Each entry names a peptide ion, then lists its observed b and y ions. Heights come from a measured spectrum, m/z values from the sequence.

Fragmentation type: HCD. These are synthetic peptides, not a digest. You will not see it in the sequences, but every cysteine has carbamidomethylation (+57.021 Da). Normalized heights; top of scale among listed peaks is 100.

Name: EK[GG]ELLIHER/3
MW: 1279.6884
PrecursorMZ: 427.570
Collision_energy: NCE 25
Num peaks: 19
175.119 8 y1
221.114 29 y3(2+)
251.119 4 b3(2+)
277.656 19 y4(2+)
304.162 16 y2
334.198 12 y5(2+)
372.188 4 b2
390.740 12 y6(2+)
441.220 100 y3
455.261 18 y7(2+)
501.230 2 b3
554.305 55 y4
576.330 17 y8(2+)
614.314 5 b4
667.389 15 y5
727.398 8 b5
780.473 4 y6
840.483 2 b6
909.515 3 y7

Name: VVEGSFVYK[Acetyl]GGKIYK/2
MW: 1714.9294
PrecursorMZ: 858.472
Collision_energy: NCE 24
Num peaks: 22
147.113 18 y1
199.144 44 b2
310.176 29 y2
328.187 8 b3
423.260 17 y3
472.240 8 b5
619.309 19 b6
665.398 40 y6
694.882 35 y12(2+)
718.377 22 b7
759.404 100 y13(2+)
808.938 19 y14(2+)
835.504 29 y7
998.567 71 y8
1097.635 45 y9
1244.704 23 y10
1293.684 6 b12
1331.736 6 y11
1388.757 27 y12
1406.768 19 b13
1517.800 29 y13
1569.831 7 b14

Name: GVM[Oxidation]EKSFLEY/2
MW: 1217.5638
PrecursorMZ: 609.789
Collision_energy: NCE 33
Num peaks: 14
157.097 19 b2
182.081 100 y1
304.133 20 b3
311.124 8 y2
424.208 2 y3
433.175 10 b4
561.270 8 b5
648.302 8 b6
786.403 6 y6
795.371 23 b7
908.455 20 b8
915.446 8 y7
1037.497 8 b9
1062.481 11 y8

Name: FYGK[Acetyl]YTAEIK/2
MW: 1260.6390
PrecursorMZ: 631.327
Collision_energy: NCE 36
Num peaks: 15
147.113 31 y1
260.197 42 y2
311.139 26 b2
368.160 4 b3
389.239 15 y3
437.211 6 b7(2+)
447.750 4 y7(2+)
460.277 30 y4
538.266 5 b4
557.793 2 y9(2+)
561.324 45 y5
724.388 67 y6
894.493 15 y7
951.515 100 y8
1114.578 13 y9

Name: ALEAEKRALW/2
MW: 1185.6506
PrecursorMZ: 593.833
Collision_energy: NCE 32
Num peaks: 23
185.128 60 b2
205.097 22 y1
314.171 25 b3
318.181 5 y2
337.211 3 y5(2+)
385.208 5 b4
399.727 7 b7(2+)
401.732 3 y6(2+)
435.246 2 b8(2+)
437.251 29 y7(2+)
491.788 11 b9(2+)
501.772 58 y8(2+)
514.251 2 b5
545.319 18 y4
558.314 40 y9(2+)
673.414 50 y5
798.447 25 b7
802.457 41 y6
869.484 6 b8
873.494 85 y7
982.568 8 b9
1002.537 100 y8
1115.621 3 y9

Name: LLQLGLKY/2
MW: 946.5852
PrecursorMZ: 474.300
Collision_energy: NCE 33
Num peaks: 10
182.081 58 y1
227.175 56 b2
310.176 100 y2
355.234 33 b3
423.260 14 y3
480.282 70 y4
525.340 12 b5
593.366 71 y5
721.424 82 y6
834.508 52 y7

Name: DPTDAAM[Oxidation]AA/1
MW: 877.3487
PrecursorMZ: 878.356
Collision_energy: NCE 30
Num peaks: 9
213.087 7 b2
308.127 27 y3
314.135 28 b3
379.165 8 y4
429.162 33 b4
500.199 67 b5
571.236 100 b6
718.271 43 b7
789.308 20 b8

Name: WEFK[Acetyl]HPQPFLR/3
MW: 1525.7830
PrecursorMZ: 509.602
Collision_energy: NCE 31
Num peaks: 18
175.119 9 y1
266.666 3 y4(2+)
288.203 1 y2
316.129 6 b2
379.221 21 y6(2+)
434.211 3 b6(2+)
435.271 2 y3
447.751 24 y7(2+)
463.198 1 b3
532.324 70 y4
532.804 16 y8(2+)
606.338 34 y9(2+)
660.383 7 y5
670.859 44 y10(2+)
757.436 100 y6
770.362 2 b5
894.494 21 y7
1064.600 1 y8